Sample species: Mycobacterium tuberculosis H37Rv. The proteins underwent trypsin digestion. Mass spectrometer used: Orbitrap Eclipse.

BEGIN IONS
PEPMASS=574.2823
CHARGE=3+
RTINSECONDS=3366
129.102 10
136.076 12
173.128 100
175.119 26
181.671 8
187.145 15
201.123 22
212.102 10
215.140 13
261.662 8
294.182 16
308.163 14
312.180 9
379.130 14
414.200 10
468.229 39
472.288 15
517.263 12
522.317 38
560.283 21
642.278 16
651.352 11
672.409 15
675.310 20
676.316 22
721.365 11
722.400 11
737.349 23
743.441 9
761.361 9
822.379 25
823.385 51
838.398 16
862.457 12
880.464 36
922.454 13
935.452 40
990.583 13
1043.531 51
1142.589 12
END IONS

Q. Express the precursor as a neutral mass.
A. 1719.825 Da, the result of (m/z minus 1.00728) times 3.

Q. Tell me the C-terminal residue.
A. It is arginine (R).

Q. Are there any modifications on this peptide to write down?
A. Yes, this peptide has oxidation on M6.

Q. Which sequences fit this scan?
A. SISSGM(+15.99)VYGTAEPLHR
Reliability: confident, 99%
Next best: n/a

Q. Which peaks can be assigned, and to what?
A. [(136.076, "imm(Y)"), (173.128, "a2"), (175.119, "y1"), (201.123, "b2"), (261.662, "y4(2+)"), (312.180, "y2"), (379.130, "int(SSGM(+15.99))"), (414.200, "b5-H2O"), (522.317, "y4"), (651.352, "y5"), (722.400, "y6"), (862.457, "y8-H2O"), (880.464, "y8"), (935.452, "b10-CH4SO"), (1043.531, "y9"), (1142.589, "y10")]

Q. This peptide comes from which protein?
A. Putative esterase Rv1847 (Rv1847, P9WIM3), residues 92 to 107.

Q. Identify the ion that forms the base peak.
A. Assignment for m/z 173.128: a2, i.e. the first 2 residues (SI), charge 1+, minus CO.